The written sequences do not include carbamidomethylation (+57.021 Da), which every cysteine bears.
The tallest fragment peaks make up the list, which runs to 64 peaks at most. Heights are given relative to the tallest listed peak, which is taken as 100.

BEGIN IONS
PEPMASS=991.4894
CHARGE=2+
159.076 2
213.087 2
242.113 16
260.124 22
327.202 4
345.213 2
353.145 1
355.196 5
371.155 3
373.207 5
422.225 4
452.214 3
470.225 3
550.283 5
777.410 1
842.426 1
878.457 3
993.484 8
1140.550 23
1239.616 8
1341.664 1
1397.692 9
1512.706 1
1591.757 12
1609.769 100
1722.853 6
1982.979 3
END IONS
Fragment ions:
b2+	159.076
int. PD	213.087
b3-H2O+	242.113
b3+	260.124
a4+	345.213
b4-H2O+	355.196
int. PDGT	371.155
b4+	373.207
y4+	422.225
int. PDGTV	470.225
y5+	550.283
y7+	777.410
b9+	842.426
y8+	878.457
y9+	993.484
y10+	1140.550
y11+	1239.616
y13+	1397.692
y14+	1512.706
y15-H2O+	1591.757
y15+	1609.769
y16+	1722.853
Suggested sequence: TGTLPDGTVFDTNIQTSSK
Estimated confidence: 99%
Next best: none close
Modifications: none; Chemical formula: C84H136N22O33; Monoisotopic mass: 1980.9640 Da; Matched intensity: 95%; Cleavages seen: 12 of 18; Specificity: one end was not made by the enzyme

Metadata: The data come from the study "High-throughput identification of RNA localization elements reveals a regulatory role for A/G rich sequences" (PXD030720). The sample was taken from Mus musculus. Sample conditions: material: RNA pull-down eluate from differentiated neuronal cell lysate; extract: desthiobiotinylated RNA affinity purification. The protease used was trypsin. Spectra were acquired on Q Exactive HF. Note that fragments of known charge are reported as if singly charged.